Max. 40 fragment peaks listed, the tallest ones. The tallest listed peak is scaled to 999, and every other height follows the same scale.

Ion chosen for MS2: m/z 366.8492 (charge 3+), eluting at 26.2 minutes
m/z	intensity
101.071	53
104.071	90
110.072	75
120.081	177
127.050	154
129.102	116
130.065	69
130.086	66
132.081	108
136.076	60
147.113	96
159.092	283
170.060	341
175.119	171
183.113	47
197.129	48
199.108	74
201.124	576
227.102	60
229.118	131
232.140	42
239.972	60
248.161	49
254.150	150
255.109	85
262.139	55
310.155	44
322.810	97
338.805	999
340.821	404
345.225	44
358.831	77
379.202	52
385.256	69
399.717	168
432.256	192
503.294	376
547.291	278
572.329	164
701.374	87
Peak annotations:
  120.081 immonium F
  175.119 y1
  399.717 y6++
  572.329 y4
  701.374 y5
  110.072 immonium H
Best hit: GDGAPEFHLR (prob. 0.90)
Theoretical neutral mass: 1097.5254 Da; Mass error: +0.3 ppm; Cleavages seen: 4 of 9; From protein: Conserved protein (Rv1061, O53409); Residues: 200-209; Organism: Mycobacterium tuberculosis

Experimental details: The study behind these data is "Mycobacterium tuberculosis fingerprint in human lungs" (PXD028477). The study covers Homo sapiens and Mycobacterium tuberculosis H37Rv. Recorded for this sample: material: exhaled breath condensate; extract: total protein, trypsin digest. The protein sample was treated with trypsin for digestion. Acquired on Q Exactive HF-X.